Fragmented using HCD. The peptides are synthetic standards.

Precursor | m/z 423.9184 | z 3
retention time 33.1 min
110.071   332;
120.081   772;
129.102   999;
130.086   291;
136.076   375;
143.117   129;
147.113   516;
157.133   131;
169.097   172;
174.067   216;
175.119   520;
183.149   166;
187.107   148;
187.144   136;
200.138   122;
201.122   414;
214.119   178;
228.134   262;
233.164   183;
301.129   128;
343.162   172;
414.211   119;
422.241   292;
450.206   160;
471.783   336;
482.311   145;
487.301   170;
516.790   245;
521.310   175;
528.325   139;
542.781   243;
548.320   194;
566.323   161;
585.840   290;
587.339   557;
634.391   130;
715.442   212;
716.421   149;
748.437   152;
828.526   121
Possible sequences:
1. VDLNLKPETIK [0.99]
Modifications: none
Elemental formula: C57H100N14O18
Mass error: -0.5 ppm
Share of listed intensity explained: 37%
Bonds covered: 7 of 10
Residues whose order the peaks leave open: P7-I10
What each peak is:
- y1, 147.113
- y5, 587.339
- y6, 715.442
- y7, 828.526
- y8²⁺, 471.783
- y9²⁺, 528.325
- y10²⁺, 585.840
- y1-H2O, 129.102
- y1-NH3, 130.086
- a2, 187.107
- internal-DLN, 343.162